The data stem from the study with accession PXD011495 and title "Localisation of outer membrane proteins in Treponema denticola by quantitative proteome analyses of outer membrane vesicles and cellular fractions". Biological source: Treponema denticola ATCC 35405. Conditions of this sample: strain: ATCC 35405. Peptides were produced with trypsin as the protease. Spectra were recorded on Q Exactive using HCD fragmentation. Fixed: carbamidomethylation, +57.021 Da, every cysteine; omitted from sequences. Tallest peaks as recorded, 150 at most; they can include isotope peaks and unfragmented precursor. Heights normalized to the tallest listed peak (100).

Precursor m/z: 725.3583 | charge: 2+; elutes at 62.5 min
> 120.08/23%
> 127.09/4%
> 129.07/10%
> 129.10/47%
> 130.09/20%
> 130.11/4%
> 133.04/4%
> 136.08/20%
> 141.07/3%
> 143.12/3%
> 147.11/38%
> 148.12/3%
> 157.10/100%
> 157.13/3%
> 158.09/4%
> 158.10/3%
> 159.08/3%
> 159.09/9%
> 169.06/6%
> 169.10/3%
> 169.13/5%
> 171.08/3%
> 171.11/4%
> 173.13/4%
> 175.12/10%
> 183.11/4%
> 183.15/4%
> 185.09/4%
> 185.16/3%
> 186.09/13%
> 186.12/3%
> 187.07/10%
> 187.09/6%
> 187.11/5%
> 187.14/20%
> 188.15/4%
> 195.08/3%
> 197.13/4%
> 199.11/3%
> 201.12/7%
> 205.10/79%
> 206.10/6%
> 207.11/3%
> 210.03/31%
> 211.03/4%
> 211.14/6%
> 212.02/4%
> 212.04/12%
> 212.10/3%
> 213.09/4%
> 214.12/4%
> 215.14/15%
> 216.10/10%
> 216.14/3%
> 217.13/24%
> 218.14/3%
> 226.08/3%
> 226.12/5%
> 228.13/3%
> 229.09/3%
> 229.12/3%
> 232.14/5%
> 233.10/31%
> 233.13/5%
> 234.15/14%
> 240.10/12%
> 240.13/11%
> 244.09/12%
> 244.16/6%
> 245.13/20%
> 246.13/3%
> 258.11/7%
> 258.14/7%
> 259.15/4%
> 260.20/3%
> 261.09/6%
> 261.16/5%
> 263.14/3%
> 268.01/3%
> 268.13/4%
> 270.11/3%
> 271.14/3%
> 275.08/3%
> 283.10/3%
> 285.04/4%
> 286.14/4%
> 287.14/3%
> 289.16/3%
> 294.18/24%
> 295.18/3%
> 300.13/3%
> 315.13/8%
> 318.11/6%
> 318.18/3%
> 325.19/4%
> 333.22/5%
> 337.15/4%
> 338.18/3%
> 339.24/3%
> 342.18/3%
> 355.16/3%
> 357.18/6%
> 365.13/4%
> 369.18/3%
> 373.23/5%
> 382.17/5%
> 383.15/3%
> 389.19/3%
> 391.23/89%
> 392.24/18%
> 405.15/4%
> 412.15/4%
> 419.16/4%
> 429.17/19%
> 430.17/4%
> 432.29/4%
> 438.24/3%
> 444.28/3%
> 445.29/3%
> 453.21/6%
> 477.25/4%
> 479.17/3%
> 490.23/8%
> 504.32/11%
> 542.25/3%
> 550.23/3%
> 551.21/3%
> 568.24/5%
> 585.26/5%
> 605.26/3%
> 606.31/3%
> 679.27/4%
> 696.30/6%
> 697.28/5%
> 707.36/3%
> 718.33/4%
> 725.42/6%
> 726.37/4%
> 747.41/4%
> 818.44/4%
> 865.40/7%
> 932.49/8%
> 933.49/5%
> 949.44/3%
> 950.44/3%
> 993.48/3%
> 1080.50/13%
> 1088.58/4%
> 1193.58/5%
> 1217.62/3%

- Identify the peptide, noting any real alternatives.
  TMEGVNANEIPFK
Certainty: 99%

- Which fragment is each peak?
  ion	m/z
y(1)	147.11
y(2)	294.18
y(3)	391.23
y(4)	504.32
y(6)	747.41
y(7)	818.44
y(8)	932.49
y(10)	1088.58
y(11)	1217.62
b(2)	233.10
b(4)	419.16
y(1)-18	129.10
y(1)-17	130.09
y(3)-18	373.23
a(2)	205.10
EGV-18 internal	268.13
GVN internal	271.14
EGV internal	286.14
NAN internal	300.13
ANE internal	315.13
MEG internal	318.11
GVNA internal	342.18
NEI internal	357.18
NANE internal	429.17
imm F	120.08
y(1)-18+i	130.11
y(1)+i	148.12
a(2)+i	206.10
y(2)+i	295.18
y(3)+i	392.24
NANE internal+i	430.17
y(8)+i	933.49

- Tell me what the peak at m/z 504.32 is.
  m/z 504.32 corresponds to y(4), i.e. the last 4 residues (IPFK), charge 1+.

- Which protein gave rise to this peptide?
  Arginine deiminase (arcA, Q73QJ2), residues 122 to 134.

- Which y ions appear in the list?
  y1, y2, y3, y4, y6, y7, y8, y10 and y11.

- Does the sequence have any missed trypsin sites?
  Missed sites: 0.